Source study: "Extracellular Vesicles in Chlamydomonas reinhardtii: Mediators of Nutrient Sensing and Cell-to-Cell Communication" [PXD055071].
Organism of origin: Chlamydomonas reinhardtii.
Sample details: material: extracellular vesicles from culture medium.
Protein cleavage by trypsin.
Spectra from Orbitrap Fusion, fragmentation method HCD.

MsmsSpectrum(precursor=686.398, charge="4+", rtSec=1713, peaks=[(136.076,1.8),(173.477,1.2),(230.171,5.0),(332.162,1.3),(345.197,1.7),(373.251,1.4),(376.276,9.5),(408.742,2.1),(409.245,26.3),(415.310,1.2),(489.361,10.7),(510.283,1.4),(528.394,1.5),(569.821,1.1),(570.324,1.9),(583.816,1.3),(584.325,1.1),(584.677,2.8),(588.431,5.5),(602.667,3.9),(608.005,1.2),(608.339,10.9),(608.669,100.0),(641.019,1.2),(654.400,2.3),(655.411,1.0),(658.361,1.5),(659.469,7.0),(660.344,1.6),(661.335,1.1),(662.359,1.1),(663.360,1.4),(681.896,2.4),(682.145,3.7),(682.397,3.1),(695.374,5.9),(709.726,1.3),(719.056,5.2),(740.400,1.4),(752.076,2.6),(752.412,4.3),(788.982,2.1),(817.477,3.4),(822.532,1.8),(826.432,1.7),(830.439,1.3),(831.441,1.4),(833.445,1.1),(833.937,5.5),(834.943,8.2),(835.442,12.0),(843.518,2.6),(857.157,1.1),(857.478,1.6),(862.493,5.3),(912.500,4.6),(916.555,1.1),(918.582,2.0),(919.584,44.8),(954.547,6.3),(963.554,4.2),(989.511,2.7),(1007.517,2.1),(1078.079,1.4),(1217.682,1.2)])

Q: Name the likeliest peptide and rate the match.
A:
#1 [+229.1629]-DK[+229.1629]DW[+15.9949]FGK[+229.1629]QDPYAVLK[+229.1629] - 90%

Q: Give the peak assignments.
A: imm. Y = 136.076, whole tag = 230.171, internal PYA = 332.162, b1 = 345.197, y1 = 376.276, b3^2 = 409.245, y2 = 489.361, b4^2 = 510.283, b8^3 = 570.324, b5^2 = 583.816, y3 = 588.431, b9^3 = 608.669, b10^3 = 641.019, y4 = 659.469, parent-H2O^4 = 681.896, parent-NH3^4 = 682.145, parent-NH3^4 13C = 682.397, b11^3 = 695.374, b12^3 = 719.056, b13^3 = 752.076, b13^3 13C = 752.412, y10^2 = 788.982, b3 = 817.477, y5 = 822.532, b9^2 = 912.500, y6 = 919.584, y12-H2O^2 = 954.547, y12^2 = 963.554, b12^2 = 1078.079

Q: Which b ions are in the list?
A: b1, b3, b4, b5, b8, b9, b10, b11, b12 and b13.